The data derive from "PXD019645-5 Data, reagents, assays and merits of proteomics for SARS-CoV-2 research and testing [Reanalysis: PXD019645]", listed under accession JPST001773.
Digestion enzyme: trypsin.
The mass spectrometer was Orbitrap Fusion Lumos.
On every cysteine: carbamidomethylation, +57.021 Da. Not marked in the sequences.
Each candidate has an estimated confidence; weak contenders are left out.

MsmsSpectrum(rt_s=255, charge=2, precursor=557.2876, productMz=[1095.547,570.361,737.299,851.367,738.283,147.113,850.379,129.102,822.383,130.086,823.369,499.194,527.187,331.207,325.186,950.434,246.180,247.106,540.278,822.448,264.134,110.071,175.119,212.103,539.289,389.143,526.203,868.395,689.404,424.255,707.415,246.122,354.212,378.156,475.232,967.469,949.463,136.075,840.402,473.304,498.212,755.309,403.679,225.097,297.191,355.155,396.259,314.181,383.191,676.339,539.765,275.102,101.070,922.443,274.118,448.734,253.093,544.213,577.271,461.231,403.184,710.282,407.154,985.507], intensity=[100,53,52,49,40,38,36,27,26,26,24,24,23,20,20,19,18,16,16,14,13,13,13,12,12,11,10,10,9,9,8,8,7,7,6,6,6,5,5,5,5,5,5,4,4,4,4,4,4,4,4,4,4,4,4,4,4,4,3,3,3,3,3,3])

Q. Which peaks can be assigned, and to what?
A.
m/z 101.070: a1
m/z 110.071: imm. H
m/z 129.102: y1-H2O
m/z 130.086: y1-NH3
m/z 136.075: imm. Y
m/z 147.113: y1
m/z 212.103: internal PN
m/z 225.097: internal DH-CO
m/z 246.180: y2
m/z 253.093: internal DH
m/z 264.134: a2
m/z 274.118: b2-H2O
m/z 275.102: b2-NH3
m/z 325.186: internal PNI
m/z 354.212: y6 2+
m/z 378.156: b6 2+
m/z 389.143: b3-H2O
m/z 407.154: b3
m/z 424.255: internal PNIV
m/z 473.304: y4
m/z 475.232: b8-H2O 2+
m/z 526.203: b4-H2O
m/z 527.187: b4-NH3
m/z 544.213: b4
m/z 570.361: y5
m/z 707.415: y6
m/z 737.299: b6-H2O
m/z 738.283: b6-NH3
m/z 755.309: b6
m/z 822.448: y7
m/z 840.402: a7
m/z 850.379: b7-H2O
m/z 851.367: b7-NH3
m/z 868.395: b7
m/z 949.463: b8-H2O
m/z 950.434: b8-NH3
m/z 967.469: b8
m/z 985.507: y8

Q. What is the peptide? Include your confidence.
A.
1. QYDHPNIVK	near certain, 99%